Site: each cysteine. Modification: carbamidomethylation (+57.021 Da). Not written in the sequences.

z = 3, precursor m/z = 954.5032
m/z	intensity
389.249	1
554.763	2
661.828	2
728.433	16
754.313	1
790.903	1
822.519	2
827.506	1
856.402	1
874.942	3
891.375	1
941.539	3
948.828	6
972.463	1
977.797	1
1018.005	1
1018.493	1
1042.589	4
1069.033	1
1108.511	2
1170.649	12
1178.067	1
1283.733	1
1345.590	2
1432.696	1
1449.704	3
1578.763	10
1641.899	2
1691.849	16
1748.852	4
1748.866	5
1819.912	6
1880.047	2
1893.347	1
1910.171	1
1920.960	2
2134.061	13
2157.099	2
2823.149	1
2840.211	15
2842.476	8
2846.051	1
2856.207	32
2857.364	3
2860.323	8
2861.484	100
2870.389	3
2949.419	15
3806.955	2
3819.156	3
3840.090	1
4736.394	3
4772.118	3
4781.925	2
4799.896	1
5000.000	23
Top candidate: RTHVQDGEAGGITQQIGATNVPLETIR
Conf.: strong, 90%
Close rivals: none close
Precursor mass error: +3.0 ppm
Intensity explained: 57%
Order not shown by the fragments: R1-G11, I12-T13, P22-E24, T25-R27
Peak identities:
389.249	1	y3
554.763	2	b11^2
661.828	2	b13^2
728.433	16	y6
754.313	1	none
790.903	1	none
822.519	2	none
827.506	1	y7
856.402	1	none
874.942	3	b17^2
891.375	1	none
941.539	3	y8
948.828	6	precursor-NH3^3
972.463	1	none
977.797	1	none
1018.005	1	b20^2
1018.493	1	none
1042.589	4	y9
1069.033	1	none
1108.511	2	b11
1170.649	12	y11
1178.067	1	none
1283.733	1	y12
1345.590	2	none
1432.696	1	b14-H2O
1449.704	3	none
1578.763	10	b15
1641.899	2	none
1691.849	16	b16
1748.852	4	none
1748.866	5	b17
1819.912	6	b18
1880.047	2	none
1893.347	1	none
1910.171	1	none
1920.960	2	b19
2134.061	13	b21
2157.099	2	none
2823.149	1	none
2840.211	15	none
2842.476	8	none
2846.051	1	none
2856.207	32	none
2857.364	3	none
2860.323	8	none
2861.484	100	precursor
2870.389	3	none
2949.419	15	none
3806.955	2	none
3819.156	3	none
3840.090	1	none
4736.394	3	none
4772.118	3	none
4781.925	2	none
4799.896	1	none
5000.000	23	none

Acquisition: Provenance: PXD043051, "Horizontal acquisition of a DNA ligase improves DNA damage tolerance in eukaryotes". Taxon: Adineta vaga. Conditions of this sample: material: whole animal soluble protein extract. Enzyme used for proteolysis: trypsin. The instrument was timsTOF Pro.